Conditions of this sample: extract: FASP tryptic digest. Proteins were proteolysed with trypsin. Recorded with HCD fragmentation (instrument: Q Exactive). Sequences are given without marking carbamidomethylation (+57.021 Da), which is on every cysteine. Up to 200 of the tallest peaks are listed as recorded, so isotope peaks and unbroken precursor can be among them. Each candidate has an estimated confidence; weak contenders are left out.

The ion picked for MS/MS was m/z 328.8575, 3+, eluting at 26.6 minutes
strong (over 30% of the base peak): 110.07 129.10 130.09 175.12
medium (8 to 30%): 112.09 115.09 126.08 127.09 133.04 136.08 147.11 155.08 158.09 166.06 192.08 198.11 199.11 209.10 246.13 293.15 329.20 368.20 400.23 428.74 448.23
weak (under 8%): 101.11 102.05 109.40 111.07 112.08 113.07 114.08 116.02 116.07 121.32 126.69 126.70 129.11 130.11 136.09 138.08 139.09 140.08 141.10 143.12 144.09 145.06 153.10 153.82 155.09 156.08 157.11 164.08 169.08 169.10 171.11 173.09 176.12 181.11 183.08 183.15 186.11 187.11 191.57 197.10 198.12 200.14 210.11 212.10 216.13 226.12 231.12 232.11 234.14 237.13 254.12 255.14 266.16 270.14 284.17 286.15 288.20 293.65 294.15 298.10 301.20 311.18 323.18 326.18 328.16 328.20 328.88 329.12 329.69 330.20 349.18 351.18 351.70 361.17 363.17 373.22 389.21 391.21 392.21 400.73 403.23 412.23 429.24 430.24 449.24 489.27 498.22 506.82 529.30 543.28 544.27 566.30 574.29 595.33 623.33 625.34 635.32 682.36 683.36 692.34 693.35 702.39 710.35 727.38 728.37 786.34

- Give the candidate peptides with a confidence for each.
  KGPGRPTGSK, high, 95%

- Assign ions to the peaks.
  a(1) 101.11, immonium R-NH3 112.09, y(1)-H2O 129.10, immonium R 129.11, y(1)-NH3 130.09, y(1)-H2O isotope 130.11, y(1) 147.11, b(2)-NH3 169.10, y(2)-H2O 216.13, y(2) 234.14, y(6)++ 323.18, y(7)++ 351.70, y(8)-H2O++ 391.21, y(4) 392.21, y(8)++ 400.23, y(8)++ isotope 400.73, y(9)++ 428.74, y(9)++ isotope 429.24, y(5) 489.27, y(7) 702.39

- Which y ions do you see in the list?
  y1, y2, y4, y5, y6, y7, y8 and y9.